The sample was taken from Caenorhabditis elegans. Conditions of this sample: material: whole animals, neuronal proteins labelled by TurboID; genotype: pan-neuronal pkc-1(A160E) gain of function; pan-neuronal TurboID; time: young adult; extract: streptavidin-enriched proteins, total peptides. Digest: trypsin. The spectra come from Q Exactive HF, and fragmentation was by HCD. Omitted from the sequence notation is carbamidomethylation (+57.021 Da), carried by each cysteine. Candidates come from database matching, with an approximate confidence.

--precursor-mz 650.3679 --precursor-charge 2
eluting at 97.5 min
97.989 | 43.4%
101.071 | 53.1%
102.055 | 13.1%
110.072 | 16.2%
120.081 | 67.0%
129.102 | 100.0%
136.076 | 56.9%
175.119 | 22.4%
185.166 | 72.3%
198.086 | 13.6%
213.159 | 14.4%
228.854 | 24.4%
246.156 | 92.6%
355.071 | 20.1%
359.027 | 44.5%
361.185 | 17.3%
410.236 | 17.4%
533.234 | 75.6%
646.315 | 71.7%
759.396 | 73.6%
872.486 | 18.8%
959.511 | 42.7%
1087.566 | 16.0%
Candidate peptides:
  LVQSLLIGDDAR	confident, 99%
PTMs: none | Elemental formula: C56H98N16O19 | Calculated mass: 1298.7194 Da | Error: +1.4 ppm | Matched intensity: 60% | Species: Caenorhabditis elegans | Measured neutral mass: 1298.721 Da
Explained peaks: 175.119 (y1), 246.156 (y2), 361.185 (y3), 533.234 (y5), 646.315 (y6), 759.396 (y7), 872.486 (y8), 959.511 (y9), 1087.566 (y10), 213.159 (b2), 410.236 (b4-H2O), 185.166 (a2), 101.071 (immonium Q)